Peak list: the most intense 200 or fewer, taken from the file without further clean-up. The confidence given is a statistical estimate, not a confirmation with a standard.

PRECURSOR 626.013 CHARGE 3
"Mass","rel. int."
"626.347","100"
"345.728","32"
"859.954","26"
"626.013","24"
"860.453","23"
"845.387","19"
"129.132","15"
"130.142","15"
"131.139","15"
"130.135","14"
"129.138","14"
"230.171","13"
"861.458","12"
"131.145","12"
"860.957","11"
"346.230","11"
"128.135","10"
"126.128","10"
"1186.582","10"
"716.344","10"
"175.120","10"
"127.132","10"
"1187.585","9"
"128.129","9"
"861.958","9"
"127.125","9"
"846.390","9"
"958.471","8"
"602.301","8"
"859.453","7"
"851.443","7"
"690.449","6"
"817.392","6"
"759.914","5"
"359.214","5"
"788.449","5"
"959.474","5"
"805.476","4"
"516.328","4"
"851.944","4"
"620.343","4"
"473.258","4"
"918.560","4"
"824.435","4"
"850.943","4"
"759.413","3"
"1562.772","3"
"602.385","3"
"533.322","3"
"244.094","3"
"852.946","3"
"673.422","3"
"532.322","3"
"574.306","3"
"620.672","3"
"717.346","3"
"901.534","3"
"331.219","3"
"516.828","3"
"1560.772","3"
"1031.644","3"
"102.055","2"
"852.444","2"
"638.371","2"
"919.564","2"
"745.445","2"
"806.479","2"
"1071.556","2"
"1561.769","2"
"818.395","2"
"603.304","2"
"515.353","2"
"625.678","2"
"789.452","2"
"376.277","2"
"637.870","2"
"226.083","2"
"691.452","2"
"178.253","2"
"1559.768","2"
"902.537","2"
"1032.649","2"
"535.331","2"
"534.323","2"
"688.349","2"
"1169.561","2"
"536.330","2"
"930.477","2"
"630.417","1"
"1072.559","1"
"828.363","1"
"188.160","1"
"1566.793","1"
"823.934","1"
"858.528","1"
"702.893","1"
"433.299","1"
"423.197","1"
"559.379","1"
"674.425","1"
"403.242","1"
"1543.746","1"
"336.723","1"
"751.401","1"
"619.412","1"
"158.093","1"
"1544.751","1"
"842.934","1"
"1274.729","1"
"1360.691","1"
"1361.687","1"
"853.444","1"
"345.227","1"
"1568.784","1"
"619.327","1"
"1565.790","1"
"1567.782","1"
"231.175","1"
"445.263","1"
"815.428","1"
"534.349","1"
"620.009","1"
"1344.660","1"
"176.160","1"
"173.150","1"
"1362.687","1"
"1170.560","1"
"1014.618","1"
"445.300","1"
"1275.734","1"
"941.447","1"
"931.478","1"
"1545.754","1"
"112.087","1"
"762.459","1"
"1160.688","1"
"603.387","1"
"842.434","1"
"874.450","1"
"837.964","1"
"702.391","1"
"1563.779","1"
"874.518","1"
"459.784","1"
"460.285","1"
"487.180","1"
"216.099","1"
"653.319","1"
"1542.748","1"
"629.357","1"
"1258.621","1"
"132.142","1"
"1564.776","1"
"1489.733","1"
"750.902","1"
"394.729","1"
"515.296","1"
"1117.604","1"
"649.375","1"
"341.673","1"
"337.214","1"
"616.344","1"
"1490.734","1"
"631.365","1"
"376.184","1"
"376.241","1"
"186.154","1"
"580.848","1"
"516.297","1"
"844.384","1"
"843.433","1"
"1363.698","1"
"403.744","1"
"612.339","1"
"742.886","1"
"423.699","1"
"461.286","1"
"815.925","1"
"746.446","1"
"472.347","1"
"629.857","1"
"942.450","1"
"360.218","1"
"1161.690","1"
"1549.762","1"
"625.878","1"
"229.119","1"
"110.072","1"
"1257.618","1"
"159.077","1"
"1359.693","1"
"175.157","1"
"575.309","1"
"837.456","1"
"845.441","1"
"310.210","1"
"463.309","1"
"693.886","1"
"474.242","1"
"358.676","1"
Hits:
1. [+229.1629]-ENENELLDASK[+229.1629]R (99%)
Elemental formula: C73[13C]8H136N20[15N]2O28
From protein: IMP dehydrogenase (Dhaf_3214, B8G1I1)
Location: 220-231
Organism: Desulfitobacterium hafniense
Neutral mass: 1875.017 Da
Order not fixed by the main ion series: none
Peaks accounted for: immonium E = 102.055, immonium R-NH3 = 112.087, tag reporter = 126.128, tag reporter = 127.125, tag reporter = 127.132, tag reporter = 128.129, tag reporter = 128.135, tag reporter = 129.132, tag reporter = 129.138, tag reporter = 130.135, tag reporter = 130.142, tag reporter = 131.139, tag reporter = 131.145, tag reporter isotope = 132.142, y1-NH3 = 158.093, AS internal = 159.077, y1 = 175.120, NE-CO internal = 216.099, NE-H2O internal = 226.083, LD internal = 229.119, intact tag = 230.171, intact tag isotope = 231.175, NE internal = 244.094, y3^2 = 310.210, a1 = 331.219, y4-H2O^2 = 336.723, y4-NH3^2 = 337.214, y4^2 = 345.728, y4^2 isotope = 346.230, b1 = 359.214, b1 isotope = 360.218, y5-NH3^2 = 394.729, y5^2 = 403.242, y5^2 isotope = 403.744, a2 = 445.263, SK[+229.1629] internal = 445.300, y6^2 = 459.784, y6^2 isotope = 460.285, b2 = 473.258, NENE internal = 487.180, y2-NH3 = 515.353, y7^2 = 516.328, y7^2 isotope = 516.828, a3 = 574.306, a3 isotope = 575.309, y8^2 = 580.848, b3 = 602.301, y3-NH3 = 602.385, b3 isotope = 603.304, y3-NH3 isotope = 603.387, y3 = 619.412, parent-H2O^3 = 620.009, parent-NH3^3 = 620.343, parent-NH3^3 isotope = 620.672, parent^3 = 626.013, y9-NH3^2 = 629.357, y9-NH3^2 isotope = 629.857, DASK[+229.1629] internal = 631.365, y9^2 = 637.870, y9^2 isotope = 638.371, y4-NH3 = 673.422, y4-NH3 isotope = 674.425, a4 = 688.349, y4 = 690.449, y4 isotope = 691.452, y10^2 = 702.391, y10^2 isotope = 702.893, b4 = 716.344, b4 isotope = 717.346, y11-NH3^2 = 750.902, y11-NH3^2 isotope = 751.401, y11^2 = 759.413, y11^2 isotope = 759.914, y5-NH3 = 788.449, y5-NH3 isotope = 789.452, y5 = 805.476, y5 isotope = 806.479, a5 = 817.392, a5 isotope = 818.395, b5-NH3 = 828.363, b5 = 845.387, b5 isotope = 846.390, y6-NH3 = 901.534, y6-NH3 isotope = 902.537, y6 = 918.560, y6 isotope = 919.564, a6 = 930.477, a6 isotope = 931.478, b6-NH3 = 941.447, b6-NH3 isotope = 942.450, b6 = 958.471, b6 isotope = 959.474, y7-NH3 = 1014.618, y7 = 1031.644, y7 isotope = 1032.649, b7 = 1071.556, b7 isotope = 1072.559, y8 = 1160.688, y8 isotope = 1161.690, b8-NH3 = 1169.561, b8-NH3 isotope = 1170.560, b8 = 1186.582, b8 isotope = 1187.585, b9 = 1257.618, b9 isotope = 1258.621, y9 = 1274.729, y9 isotope = 1275.734, b10 = 1344.660

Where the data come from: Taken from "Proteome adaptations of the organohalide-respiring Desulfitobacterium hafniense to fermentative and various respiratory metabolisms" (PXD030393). The sample is from Desulfitobacterium hafniense DCB-2. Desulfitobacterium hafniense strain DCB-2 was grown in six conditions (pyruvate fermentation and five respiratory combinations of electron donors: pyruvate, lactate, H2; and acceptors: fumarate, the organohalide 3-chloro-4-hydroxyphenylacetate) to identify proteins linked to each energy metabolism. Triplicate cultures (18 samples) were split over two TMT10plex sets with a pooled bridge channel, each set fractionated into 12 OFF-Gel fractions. Experimental condition: strain: DCB-2; material: cells; extract: OFF-Gel peptide fraction; fraction: 01. Proteins were digested with trypsin. The measurements used Orbitrap Fusion Lumos as the mass spectrometer and HCD for fragmentation.